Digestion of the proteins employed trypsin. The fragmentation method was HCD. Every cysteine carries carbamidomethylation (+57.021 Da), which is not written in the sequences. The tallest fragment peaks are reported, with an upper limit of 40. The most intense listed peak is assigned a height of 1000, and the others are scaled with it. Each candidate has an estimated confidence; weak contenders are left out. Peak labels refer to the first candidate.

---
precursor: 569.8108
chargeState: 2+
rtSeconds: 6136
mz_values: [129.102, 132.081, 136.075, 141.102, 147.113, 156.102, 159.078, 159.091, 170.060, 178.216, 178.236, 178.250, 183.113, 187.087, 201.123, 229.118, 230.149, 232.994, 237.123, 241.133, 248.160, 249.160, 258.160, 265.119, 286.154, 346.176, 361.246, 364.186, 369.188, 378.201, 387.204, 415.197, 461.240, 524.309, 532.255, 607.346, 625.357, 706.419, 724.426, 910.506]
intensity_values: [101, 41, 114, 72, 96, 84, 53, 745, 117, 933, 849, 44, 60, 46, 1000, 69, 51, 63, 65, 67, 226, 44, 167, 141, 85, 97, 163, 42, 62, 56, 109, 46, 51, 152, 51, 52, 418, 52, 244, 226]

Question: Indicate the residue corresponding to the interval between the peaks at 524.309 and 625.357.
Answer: gap=101.048; residue=threonine (T); residue mass=101.048

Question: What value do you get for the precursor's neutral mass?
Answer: 1137.607 Da, calculated as (m/z − 1.00728) × 2.

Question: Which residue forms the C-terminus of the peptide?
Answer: K, lysine.

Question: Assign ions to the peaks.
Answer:
ion	m/z
y1-H2O	129.102
Imm-Y	136.075
y1	147.113
Imm-W	159.091
a2	201.123
b2	229.118
y2-H2O	230.149
internal-TY-CO	237.123
y2	248.160
internal-WV-CO	258.160
internal-TY	265.119
internal-WV	286.154
internal-VTY-H2O	346.176
y3	361.246
internal-VTY	364.186
internal-TYL	378.201
a3	387.204
b3	415.197
y4	524.309
y5-H2O	607.346
y5	625.357
y6-H2O	706.419
y6	724.426
y7	910.506

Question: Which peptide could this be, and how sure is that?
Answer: DIWVTYLTK
How sure: firm
Next best: none found

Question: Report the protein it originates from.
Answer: Uncharacterized protein (At5g28740, A0A178ULT4), residues 586 to 594; number of other genes with the same peptide: 3.

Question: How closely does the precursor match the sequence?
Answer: Error 0.0 ppm vs. calculated m/z 569.8108.

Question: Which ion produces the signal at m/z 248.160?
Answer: The annotation at m/z 248.160 is y2, which stands for the last 2 residues (TK), charge 1+.

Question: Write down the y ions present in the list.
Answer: y1, y2, y3, y4, y5, y6 and y7.